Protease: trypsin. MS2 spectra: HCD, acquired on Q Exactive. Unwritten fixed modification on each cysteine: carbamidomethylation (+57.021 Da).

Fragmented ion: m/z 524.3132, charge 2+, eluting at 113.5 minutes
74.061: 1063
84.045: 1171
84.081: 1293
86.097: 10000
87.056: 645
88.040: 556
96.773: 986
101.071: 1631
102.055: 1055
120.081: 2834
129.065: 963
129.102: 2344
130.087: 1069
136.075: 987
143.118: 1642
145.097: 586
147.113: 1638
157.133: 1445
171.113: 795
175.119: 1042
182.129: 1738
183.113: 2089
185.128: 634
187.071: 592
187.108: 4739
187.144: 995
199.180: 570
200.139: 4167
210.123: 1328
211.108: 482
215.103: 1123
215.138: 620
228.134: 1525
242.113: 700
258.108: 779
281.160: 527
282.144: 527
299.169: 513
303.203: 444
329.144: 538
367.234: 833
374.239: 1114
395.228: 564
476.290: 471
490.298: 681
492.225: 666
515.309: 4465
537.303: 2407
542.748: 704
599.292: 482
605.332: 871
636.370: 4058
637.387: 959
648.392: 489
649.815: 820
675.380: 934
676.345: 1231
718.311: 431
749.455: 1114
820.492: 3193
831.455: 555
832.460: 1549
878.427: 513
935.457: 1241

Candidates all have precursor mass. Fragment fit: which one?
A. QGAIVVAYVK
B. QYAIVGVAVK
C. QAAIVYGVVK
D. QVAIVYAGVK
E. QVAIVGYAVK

Selected: D, QVAIVYAGVK. Tally of matched b and y ions: 1 for A, 1 for B, 1 for C, 9 for D and 7 for E.

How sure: 99%
Peak labels: 84.045 is imm Q-NH3, 84.081 is imm K-NH3, 86.097 is imm L/I, 101.071 is a1, 129.065 is internal AG, 129.102 is y1-H2O, 130.087 is y1-NH3, 136.075 is imm Y, 143.118 is internal VA-CO, 147.113 is y1, 157.133 is internal AI-CO, 171.113 is internal VA, 185.128 is internal AI, 200.139 is a2, 210.123 is b2-H2O, 211.108 is b2-NH3, 228.134 is b2, 281.160 is b3-H2O, 282.144 is b3-NH3, 299.169 is b3, 303.203 is y3, 374.239 is y4, 395.228 is b4-NH3, 515.309 is parent-H2O^2+, 537.303 is y5, 636.370 is y6, 749.455 is y7, 820.492 is y8